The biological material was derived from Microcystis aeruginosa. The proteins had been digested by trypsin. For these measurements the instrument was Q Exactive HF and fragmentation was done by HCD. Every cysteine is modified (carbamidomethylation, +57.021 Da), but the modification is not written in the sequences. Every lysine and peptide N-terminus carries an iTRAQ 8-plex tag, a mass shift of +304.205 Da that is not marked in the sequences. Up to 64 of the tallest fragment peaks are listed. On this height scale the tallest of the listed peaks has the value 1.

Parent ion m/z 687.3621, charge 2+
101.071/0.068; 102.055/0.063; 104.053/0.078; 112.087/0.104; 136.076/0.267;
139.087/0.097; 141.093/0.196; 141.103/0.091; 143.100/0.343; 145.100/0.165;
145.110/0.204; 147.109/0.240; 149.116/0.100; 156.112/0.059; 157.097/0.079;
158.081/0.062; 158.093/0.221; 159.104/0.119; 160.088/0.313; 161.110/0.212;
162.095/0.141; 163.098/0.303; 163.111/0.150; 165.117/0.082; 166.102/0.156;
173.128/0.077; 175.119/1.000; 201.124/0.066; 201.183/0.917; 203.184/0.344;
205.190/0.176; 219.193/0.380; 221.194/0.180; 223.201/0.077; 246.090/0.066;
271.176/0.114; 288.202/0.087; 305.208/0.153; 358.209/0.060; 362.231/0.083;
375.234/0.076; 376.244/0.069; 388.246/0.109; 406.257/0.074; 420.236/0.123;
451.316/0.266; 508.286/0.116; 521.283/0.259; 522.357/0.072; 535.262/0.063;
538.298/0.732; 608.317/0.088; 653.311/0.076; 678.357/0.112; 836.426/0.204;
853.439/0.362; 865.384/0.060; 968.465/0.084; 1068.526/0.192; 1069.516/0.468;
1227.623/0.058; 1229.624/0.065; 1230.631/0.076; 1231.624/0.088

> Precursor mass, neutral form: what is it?
1372.710 Da [(m/z − 1.00728) × 2].

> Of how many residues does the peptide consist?
Peptide length = 9 residues.

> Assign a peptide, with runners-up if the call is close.
TDSLDYSIR
Confidence in the match: 0.99

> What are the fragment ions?
y1	175.119
y2	288.202
y3	375.234
y4	538.298
y7	853.439
y8	968.465
b1	406.257
b2	521.283
b3	608.317
b5	836.426
y1-NH3	158.093
y2-NH3	271.176
y3-NH3	358.209
prec-H2O++	678.357
imm(R-NH3)	112.087
imm(Y)	136.076

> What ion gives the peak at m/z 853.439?
The m/z 853.439 peak is y7, meaning the last 7 residues (SLDYSIR), charge 1+.

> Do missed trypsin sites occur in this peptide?
No, none.

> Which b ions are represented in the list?
b1, b2, b3 and b5.

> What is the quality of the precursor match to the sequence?
The m/z should be 687.3643 in theory, so the error is -3.2 ppm.